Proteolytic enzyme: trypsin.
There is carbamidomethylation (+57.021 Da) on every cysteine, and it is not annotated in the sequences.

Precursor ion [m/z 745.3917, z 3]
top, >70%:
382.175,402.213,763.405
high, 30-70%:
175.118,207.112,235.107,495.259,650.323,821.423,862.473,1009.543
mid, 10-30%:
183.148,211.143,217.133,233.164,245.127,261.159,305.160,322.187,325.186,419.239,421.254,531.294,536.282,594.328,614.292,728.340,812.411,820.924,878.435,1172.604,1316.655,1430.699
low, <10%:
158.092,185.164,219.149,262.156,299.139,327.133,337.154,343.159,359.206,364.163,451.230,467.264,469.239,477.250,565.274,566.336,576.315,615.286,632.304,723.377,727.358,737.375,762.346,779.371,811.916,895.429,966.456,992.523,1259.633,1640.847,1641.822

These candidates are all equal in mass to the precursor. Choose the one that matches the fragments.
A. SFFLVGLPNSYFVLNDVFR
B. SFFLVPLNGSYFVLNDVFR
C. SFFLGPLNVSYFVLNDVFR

Candidate B. Matched b and y ions by option: 16 for A, 18 for B and 13 for C.

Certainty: near certain
Peak assignments:
y1-NH3	158.09
y1	175.12
internal PL-CO	183.15
a2	207.11
internal PL	211.14
internal FL-CO	233.16
b2	235.11
internal FL	261.16
y2-NH3	305.16
y2	322.19
internal PLN	325.19
internal LND	343.16
b3-H2O	364.16
b3	382.18
y3	421.25
a4	467.26
internal PLNGS	469.24
b4-H2O	477.25
b4	495.26
y4	536.28
b5-H2O	576.32
b5	594.33
internal PLNGSY	632.30
y5	650.32
y6	763.41
y14-H2O^2+	811.92
y14-NH3^2+	812.41
y14^2+	820.92
y14^2+ 13C	821.42
y7	862.47
y8-NH3	992.52
y8	1009.54
y9	1172.60
y10	1259.63
y11	1316.66
y12	1430.70
y14	1640.85